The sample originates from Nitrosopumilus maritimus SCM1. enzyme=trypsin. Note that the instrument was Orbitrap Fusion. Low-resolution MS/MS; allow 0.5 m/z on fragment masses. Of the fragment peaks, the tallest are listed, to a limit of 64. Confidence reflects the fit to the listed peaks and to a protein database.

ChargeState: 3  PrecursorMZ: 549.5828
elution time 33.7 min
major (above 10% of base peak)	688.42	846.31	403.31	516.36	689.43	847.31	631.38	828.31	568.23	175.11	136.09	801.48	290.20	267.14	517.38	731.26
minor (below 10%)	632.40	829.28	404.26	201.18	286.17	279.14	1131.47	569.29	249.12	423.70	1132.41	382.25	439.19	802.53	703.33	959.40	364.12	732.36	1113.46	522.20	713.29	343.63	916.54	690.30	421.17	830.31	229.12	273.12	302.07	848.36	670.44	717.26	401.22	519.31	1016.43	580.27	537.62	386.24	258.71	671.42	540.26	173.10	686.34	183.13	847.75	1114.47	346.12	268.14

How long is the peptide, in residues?
Number of residues: 14.

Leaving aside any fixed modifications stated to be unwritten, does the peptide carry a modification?
None to report.

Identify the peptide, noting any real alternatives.
  EHDGEYDLGDLLDR | 99%

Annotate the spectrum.
mz,ion
175.11,y1
290.20,y2
403.31,y3
516.36,y4
258.71,y4++
631.38,y5
688.42,y6
801.48,y7
401.22,y7++
916.54,y8
267.14,b2
382.25,b3
439.19,b4
568.23,b5
731.26,b6
846.31,b7
423.70,b7++
959.40,b8
1016.43,b9
1131.47,b10
273.12,y2-NH3
386.24,y3-NH3
249.12,b2-H2O
364.12,b3-H2O
421.17,b4-H2O
713.29,b6-H2O
828.31,b7-H2O
1113.46,b10-H2O
703.33,a6
136.09,immonium Y
404.26,y3 13C
517.38,y4 13C
569.29,b5 13C
632.40,y5 13C
689.43,y6 13C
732.36,b6 13C
802.53,y7 13C
829.28,b7-H2O 13C
847.31,b7 13C
1114.47,b10-H2O 13C
1132.41,b10 13C

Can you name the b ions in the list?
b2, b3, b4, b5, b6, b7, b8, b9 and b10.

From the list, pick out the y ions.
y1, y2, y3, y4, y5, y6, y7 and y8.

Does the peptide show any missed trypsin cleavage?
Missed sites: 0.